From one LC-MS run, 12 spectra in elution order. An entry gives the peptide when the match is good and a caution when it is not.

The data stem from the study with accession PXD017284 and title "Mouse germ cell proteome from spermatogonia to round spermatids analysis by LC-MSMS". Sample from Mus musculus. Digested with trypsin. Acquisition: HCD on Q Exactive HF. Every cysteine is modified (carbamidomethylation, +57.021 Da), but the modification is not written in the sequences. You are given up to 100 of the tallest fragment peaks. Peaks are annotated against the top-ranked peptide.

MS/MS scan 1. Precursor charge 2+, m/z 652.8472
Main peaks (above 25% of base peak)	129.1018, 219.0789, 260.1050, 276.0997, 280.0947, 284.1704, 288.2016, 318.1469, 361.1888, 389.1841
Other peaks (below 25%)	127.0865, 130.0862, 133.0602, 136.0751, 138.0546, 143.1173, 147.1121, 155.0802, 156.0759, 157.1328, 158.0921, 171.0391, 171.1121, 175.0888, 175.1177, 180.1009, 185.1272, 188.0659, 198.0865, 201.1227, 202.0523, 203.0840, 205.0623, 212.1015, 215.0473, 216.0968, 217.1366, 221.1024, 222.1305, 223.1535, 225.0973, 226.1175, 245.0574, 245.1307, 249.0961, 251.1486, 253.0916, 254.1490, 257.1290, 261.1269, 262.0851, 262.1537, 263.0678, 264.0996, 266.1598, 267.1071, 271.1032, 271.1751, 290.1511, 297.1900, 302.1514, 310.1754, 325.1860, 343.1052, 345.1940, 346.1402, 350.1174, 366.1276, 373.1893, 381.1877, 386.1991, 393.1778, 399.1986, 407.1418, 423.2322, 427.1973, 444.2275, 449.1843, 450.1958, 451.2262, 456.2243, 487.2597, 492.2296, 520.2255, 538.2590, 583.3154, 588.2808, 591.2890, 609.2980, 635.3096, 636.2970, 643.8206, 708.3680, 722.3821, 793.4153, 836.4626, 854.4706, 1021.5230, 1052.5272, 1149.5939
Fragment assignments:
147.11 y1
284.17 y2
399.20 y3
583.32 y5
854.47 y8
185.13 b2
451.23 b4
538.26 b5
609.30 b6
722.38 b7
793.42 b8
1021.52 b10
129.10 y1-H2O
130.09 y1-NH3
266.16 y2-H2O
381.19 y3-H2O
836.46 y8-H2O
487.26 y9-H2O++
591.29 b6-H2O
157.13 a2
423.23 a4
Likeliest peptide: ALEHSALAIN(deam)HK
How sure: probable
Share of listed intensity explained: 18%
Order not shown by the fragments: A1-L2, E3-H4

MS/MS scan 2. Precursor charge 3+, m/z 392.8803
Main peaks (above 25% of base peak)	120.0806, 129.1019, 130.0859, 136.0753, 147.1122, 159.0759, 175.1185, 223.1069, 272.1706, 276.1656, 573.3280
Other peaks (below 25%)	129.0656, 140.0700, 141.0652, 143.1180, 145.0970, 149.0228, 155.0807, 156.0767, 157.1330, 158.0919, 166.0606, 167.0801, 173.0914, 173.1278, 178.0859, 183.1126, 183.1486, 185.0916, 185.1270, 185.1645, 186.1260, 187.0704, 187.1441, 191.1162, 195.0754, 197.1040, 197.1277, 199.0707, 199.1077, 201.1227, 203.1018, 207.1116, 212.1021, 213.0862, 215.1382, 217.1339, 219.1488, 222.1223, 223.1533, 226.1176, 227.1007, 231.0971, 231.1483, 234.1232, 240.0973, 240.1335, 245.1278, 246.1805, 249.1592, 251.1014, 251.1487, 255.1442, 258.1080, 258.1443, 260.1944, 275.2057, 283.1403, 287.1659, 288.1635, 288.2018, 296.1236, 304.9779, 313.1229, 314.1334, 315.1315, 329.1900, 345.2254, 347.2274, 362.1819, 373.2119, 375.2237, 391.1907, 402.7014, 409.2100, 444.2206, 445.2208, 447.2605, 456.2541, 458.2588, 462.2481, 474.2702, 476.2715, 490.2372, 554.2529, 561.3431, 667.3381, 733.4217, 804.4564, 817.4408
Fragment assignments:
147.11 y1
260.19 y2
347.23 y3
476.27 y4
573.33 y5
287.17 y5++
817.44 y7
231.10 b2
129.10 y1-H2O
130.09 y1-NH3
458.26 y4-H2O
213.09 b2-H2O
203.10 a2
296.12 PES-H2O internal
314.13 PES internal
120.08 imm F
Likeliest peptide: TEKPFPESLK isolated at M+1
How sure: confident
Share of listed intensity explained: 29%
Order not shown by the fragments: T1-E2, P4-F5

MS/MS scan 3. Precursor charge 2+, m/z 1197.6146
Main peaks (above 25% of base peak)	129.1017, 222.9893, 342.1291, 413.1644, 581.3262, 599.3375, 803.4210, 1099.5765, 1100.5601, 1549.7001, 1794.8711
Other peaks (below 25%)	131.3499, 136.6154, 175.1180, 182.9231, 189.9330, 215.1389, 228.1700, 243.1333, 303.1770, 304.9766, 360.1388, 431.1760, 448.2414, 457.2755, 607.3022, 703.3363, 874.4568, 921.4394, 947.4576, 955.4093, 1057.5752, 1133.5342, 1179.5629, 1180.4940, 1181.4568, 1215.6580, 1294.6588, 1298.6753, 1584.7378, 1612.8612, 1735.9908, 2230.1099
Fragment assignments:
607.30 y7
803.42 y9
874.46 y10
1099.58 y13
1298.68 y16
1584.74 y19
1794.87 y21
243.13 b2
599.34 b5
1294.66 b13
129.10 y1-H2O
581.33 b5-H2O
2230.11 b25-NH3
215.14 a2
228.17 VK internal
Likeliest peptide: ELVKEPLGNDGAAPGAAPVSGSAASK isolated at M+1
How sure: probable
Share of listed intensity explained: 51%
Order not shown by the fragments: E1-L2, V3-E5, P6-L7, G8-D10, G11-A13, P14-A16, P18-V19, S20-K26

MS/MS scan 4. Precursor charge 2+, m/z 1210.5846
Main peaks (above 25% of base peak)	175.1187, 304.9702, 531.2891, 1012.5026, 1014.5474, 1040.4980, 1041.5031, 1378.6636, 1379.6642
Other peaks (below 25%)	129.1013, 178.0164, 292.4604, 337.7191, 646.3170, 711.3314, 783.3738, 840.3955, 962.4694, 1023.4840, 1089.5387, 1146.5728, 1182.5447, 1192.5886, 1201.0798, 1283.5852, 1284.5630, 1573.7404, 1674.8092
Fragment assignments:
175.12 y1
531.29 y5
646.32 y6
783.37 y7
840.40 y8
1182.54 y11
1378.66 y13
1040.50 b10
1023.48 b10-NH3
1012.50 a10
1201.08 prec-NH3++
1041.50 b10 isotope
1379.66 y13 isotope
Likeliest peptide: ITSNSLETGHPVENVGHDLGGER isolated at M+2
How sure: probable
Share of listed intensity explained: 73%
Order not shown by the fragments: I1-H10, P11-V12, E13-V15, L19-E22

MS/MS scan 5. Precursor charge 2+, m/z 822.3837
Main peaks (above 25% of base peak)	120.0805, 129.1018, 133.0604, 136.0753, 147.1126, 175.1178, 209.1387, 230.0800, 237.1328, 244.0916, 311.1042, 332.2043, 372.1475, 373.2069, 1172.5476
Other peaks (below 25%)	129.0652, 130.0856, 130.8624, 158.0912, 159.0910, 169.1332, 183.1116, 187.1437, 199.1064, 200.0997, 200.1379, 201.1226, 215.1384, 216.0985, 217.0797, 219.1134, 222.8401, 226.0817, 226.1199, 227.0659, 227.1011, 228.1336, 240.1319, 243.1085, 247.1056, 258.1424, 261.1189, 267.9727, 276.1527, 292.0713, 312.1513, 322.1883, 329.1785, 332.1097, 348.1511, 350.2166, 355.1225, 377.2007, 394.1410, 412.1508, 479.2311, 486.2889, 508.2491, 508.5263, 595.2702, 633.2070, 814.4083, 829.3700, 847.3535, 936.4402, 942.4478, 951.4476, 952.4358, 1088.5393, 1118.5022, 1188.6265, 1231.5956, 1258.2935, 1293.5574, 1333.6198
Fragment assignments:
147.11 y1
276.15 y2
377.20 y3
508.25 y4
595.27 y5
829.37 y7
942.45 y8
1172.55 y10
244.09 b2
372.15 b3
814.41 b7
129.10 y1-H2O
130.09 y1-NH3
258.14 y2-H2O
226.08 b2-H2O
227.07 b2-NH3
355.12 b3-NH3
1118.50 b10-NH3
216.10 a2
329.18 QVT internal
120.08 imm F
Likeliest peptide: DQQVTELSFSMTEK isolated at M+1
How sure: confident
Share of listed intensity explained: 32%
Order not shown by the fragments: D1-Q2, T5-E6, S8-F9

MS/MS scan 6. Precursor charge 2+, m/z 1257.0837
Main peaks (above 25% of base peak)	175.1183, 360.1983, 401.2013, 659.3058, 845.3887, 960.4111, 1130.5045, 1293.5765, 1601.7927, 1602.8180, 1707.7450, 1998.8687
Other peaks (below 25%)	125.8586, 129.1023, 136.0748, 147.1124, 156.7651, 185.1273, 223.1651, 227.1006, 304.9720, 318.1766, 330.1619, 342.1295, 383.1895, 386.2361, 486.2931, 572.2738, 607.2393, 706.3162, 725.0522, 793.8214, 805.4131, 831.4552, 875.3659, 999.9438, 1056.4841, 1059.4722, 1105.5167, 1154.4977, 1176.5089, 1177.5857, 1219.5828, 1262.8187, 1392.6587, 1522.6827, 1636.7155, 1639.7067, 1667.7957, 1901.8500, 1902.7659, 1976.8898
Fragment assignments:
175.12 y1
360.20 y3
572.27 y5
659.31 y6
845.39 y7
960.41 y8
1059.47 y9
1130.50 y10
1293.58 y11
1392.66 y12
1636.72 y14
1707.75 y15
1901.85 y17
1998.87 y18
999.94 y18++
1056.48 y19++
185.13 b2
401.20 b4
805.41 b8
1219.58 b12
1667.80 b16
1105.52 b21++
383.19 b4-H2O
330.16 TDL internal
607.24 PGHADE internal
136.07 imm Y
Likeliest peptide: LATDLPGHADEVYAVDWSPDGQR isolated at M+1
How sure: confident
Share of listed intensity explained: 67%
Order not shown by the fragments: L1-A2, T3-D4, G7-H8, D10-E11, P19-D20

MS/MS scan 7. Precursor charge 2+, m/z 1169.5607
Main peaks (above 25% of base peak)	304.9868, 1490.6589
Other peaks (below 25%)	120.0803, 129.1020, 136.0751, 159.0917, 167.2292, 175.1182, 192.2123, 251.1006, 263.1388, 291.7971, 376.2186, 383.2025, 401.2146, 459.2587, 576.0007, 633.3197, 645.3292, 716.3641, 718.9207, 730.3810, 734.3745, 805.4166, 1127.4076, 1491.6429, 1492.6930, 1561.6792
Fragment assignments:
633.32 y5
734.37 y6
805.42 y7
1490.66 y13
1561.68 y14
263.14 b2
376.22 b3
129.10 y1-H2O
716.36 y6-H2O
459.26 b4-H2O
645.33 b5-H2O
401.21 LTW internal
136.08 imm Y
159.09 imm W
Likeliest peptide: VYLTWLAPSEEDQATQETQK isolated at M+1
How sure: probable
Share of listed intensity explained: 58%
Order not shown by the fragments: V1-Y2, T4-L6, P8-Q13, Q16-K20

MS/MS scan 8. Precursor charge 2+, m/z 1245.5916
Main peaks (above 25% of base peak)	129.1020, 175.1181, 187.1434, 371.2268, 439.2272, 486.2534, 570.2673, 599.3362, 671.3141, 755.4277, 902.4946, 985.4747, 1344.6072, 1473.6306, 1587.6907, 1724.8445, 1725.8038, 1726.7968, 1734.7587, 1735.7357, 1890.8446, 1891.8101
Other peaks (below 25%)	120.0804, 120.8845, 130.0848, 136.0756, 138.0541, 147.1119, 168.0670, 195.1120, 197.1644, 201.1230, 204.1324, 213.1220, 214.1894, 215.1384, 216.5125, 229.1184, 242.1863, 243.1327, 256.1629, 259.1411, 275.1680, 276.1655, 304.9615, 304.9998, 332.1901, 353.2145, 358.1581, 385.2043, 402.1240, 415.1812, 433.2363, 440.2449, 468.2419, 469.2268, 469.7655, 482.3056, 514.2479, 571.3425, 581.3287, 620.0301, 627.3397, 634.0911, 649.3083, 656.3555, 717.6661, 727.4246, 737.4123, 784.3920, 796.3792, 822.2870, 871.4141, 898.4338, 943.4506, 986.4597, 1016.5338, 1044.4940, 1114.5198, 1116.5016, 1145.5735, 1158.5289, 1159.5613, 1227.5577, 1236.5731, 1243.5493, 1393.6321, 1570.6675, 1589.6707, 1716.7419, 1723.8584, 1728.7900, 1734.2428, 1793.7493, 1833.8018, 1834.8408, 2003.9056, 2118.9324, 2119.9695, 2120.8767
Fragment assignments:
175.12 y1
276.17 y2
439.23 y3
570.27 y4
671.31 y5
784.39 y6
898.43 y7
985.47 y8
1114.52 y9
1243.55 y10
1344.61 y11
1473.63 y12
1587.69 y13
1734.76 y14
1833.80 y15
1890.84 y16
2003.91 y17
2118.93 y18
242.19 b2
371.23 b3
486.25 b4
599.34 b5
656.36 b6
755.43 b7
902.49 b8
1016.53 b9
1145.57 b10
796.38 b14++
259.14 y2-NH3
1570.67 y13-NH3
1716.74 y14-H2O
353.21 b3-H2O
468.24 b4-H2O
469.23 b4-NH3
581.33 b5-H2O
737.41 b7-H2O
214.19 a2
571.34 a5
1236.57 prec-NH3++
187.14 LT-CO internal
201.12 DL-CO internal
215.14 LT internal
229.12 DL internal
243.13 LE internal
358.16 LED internal
385.20 DLGV internal
415.18 EDLG internal
120.08 imm F
136.08 imm Y
Likeliest peptide: KLEDLGVFNETEESNLTMYTR isolated at M+1
How sure: confident
Share of listed intensity explained: 62%
Order not shown by the fragments: K1-L2

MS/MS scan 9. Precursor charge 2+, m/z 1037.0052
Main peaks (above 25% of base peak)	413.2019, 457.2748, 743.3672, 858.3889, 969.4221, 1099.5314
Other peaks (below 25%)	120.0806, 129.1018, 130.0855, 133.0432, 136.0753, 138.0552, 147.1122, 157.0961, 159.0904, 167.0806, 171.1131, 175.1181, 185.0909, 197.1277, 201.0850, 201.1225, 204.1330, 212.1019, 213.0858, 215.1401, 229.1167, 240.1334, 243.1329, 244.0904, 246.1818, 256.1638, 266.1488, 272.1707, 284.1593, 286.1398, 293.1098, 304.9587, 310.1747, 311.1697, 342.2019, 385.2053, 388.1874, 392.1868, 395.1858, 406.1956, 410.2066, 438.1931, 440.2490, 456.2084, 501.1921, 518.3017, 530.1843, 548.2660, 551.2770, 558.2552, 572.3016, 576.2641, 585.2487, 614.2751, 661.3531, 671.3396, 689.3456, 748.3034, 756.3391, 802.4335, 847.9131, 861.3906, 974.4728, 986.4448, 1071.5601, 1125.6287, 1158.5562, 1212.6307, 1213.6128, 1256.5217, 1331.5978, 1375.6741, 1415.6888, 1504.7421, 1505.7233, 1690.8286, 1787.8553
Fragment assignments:
147.11 y1
246.18 y2
457.27 y4
572.30 y5
743.37 y7
858.39 y8
986.44 y9
1099.53 y10
1212.63 y11
1375.67 y12
1504.74 y13
1690.83 y15
1787.86 y16
286.14 b3
861.39 b8
974.47 b9
129.10 y1-H2O
130.09 y1-NH3
440.25 y4-NH3
969.42 y9-NH3
551.28 b6-H2O
157.10 PS-CO internal
167.08 PS-H2O internal
185.09 PS internal
201.12 DI-CO internal
212.10 PN internal
213.09 DP internal
229.12 DI internal
244.09 QN(deam) internal
266.15 PSV-H2O internal
284.16 PSV internal
293.11 EY internal
311.17 PNV internal
388.19 EYL-H2O internal
406.20 EYL internal
413.20 DIPS internal
576.26 PSVEY internal
689.35 PSVEYL internal
136.08 imm Y
Likeliest peptide: GDIPSVEYLLQN(deam)GNDPNVK
How sure: confident
Share of listed intensity explained: 69%
Order not shown by the fragments: G1-I3, S5-V6, G13-N14, P16-N17

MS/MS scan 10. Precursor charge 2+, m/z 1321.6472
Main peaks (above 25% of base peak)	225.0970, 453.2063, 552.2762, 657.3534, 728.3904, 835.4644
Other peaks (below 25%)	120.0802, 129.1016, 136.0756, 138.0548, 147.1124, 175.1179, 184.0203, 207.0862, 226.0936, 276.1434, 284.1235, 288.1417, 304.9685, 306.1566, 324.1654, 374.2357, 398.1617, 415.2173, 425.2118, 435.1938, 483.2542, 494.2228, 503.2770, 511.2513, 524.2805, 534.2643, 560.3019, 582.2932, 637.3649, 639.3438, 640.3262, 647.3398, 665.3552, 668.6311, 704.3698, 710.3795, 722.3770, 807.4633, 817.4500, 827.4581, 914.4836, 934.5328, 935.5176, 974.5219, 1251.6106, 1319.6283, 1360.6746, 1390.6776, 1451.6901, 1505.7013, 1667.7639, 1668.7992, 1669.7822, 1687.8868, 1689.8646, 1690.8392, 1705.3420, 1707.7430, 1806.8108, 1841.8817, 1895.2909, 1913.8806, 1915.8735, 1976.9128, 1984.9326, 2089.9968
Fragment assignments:
147.11 y1
374.24 y3
503.28 y4
560.30 y5
657.35 y6
728.39 y7
827.46 y8
974.52 y9
1319.63 y12
1390.68 y13
1505.70 y14
1707.74 y16
1806.81 y17
1976.91 y19
2090.00 y20
225.10 b2
324.17 b3
453.21 b4
552.28 b5
665.36 b6
722.38 b7
835.46 b8
934.53 b9
1251.61 b12
1451.69 b14
1667.76 b16
1913.88 b18
1984.93 b19
129.10 y1-H2O
639.34 y6-H2O
640.33 y6-NH3
710.38 y7-H2O
207.09 b2-H2O
306.16 b3-H2O
435.19 b4-H2O
534.26 b5-H2O
647.34 b6-H2O
704.37 b7-H2O
817.45 b8-H2O
425.21 a4
524.28 a5
637.36 a6
807.46 a8
284.12 PGE internal
398.16 PGEN internal
415.22 SVEV internal
511.25 PGENL internal
120.08 imm F
Likeliest peptide: HSVEVLGIVSDDAETDFVAPGENLK isolated at M+1
How sure: confident
Share of listed intensity explained: 83%
Order not shown by the fragments: H1-S2, S10-D11, T15-D16, N23-L24

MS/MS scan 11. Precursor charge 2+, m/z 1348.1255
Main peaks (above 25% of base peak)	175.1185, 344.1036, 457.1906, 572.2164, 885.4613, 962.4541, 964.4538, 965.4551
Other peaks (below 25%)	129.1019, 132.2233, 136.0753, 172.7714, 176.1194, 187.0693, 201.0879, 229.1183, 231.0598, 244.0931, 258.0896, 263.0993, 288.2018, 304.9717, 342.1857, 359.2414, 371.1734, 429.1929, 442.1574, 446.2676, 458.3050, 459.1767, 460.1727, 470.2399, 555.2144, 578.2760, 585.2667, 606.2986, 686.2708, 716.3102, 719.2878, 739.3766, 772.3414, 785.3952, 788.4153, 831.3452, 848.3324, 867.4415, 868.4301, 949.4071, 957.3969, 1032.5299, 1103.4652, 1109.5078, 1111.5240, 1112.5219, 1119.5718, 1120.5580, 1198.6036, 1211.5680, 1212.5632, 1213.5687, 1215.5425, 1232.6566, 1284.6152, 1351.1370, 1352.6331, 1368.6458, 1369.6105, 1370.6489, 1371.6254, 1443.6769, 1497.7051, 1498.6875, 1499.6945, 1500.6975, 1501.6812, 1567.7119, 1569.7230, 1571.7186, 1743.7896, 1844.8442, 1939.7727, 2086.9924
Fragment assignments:
578.28 y5
788.42 y7
885.46 y8
1032.53 y9
1119.57 y10
1232.66 y11
244.09 b2
129.10 y1-H2O
867.44 y8-H2O
868.43 y8-NH3
136.08 imm Y
Likeliest peptide: ENYPCLVDAEGDVISFPPITNSEK isolated at M+1
How sure: likely

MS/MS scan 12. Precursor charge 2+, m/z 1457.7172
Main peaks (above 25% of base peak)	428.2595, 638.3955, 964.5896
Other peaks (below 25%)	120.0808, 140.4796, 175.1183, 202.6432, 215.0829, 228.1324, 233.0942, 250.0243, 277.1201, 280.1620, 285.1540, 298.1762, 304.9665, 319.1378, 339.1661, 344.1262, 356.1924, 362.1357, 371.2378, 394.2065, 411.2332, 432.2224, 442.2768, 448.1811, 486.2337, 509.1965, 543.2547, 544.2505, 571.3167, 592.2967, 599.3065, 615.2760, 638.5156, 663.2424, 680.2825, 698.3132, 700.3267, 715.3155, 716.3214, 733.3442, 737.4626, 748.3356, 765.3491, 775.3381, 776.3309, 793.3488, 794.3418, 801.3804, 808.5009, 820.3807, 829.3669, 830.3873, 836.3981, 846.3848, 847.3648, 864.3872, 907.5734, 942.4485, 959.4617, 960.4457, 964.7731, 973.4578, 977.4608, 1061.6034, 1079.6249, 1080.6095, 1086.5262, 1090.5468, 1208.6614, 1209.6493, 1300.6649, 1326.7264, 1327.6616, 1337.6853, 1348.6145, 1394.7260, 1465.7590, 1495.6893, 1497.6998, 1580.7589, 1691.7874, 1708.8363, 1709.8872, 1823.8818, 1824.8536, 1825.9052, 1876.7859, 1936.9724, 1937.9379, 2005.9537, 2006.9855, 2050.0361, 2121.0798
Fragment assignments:
175.12 y1
428.26 y4
638.40 y6
737.46 y7
808.50 y8
907.57 y9
964.59 y10
1079.62 y11
1208.66 y12
1337.69 y13
1394.73 y14
1465.76 y15
1708.84 y17
1823.88 y18
1936.97 y19
2050.04 y20
2121.08 y21
233.09 b2
362.14 b3
509.20 b4
680.28 b6
793.35 b7
864.39 b8
977.46 b9
1090.55 b10
411.23 y4-NH3
215.08 b2-H2O
344.13 b3-H2O
663.24 b6-NH3
775.34 b7-H2O
776.33 b7-NH3
846.38 b8-H2O
847.36 b8-NH3
959.46 b9-H2O
960.45 b9-NH3
836.40 a8
228.13 NL internal
285.15 GNL internal
319.14 FGN internal
356.19 GNLA internal
432.22 FGNL internal
448.18 EFGN internal
120.08 imm F
Likeliest peptide: MTEFGNLALIDQDAGEEN(deam)GVAVPLPGVR isolated at M+1
How sure: probable
Share of listed intensity explained: 74%
Order not shown by the fragments: M1-T2, G5-N6, Q12-D13, P23-L24, P25-V27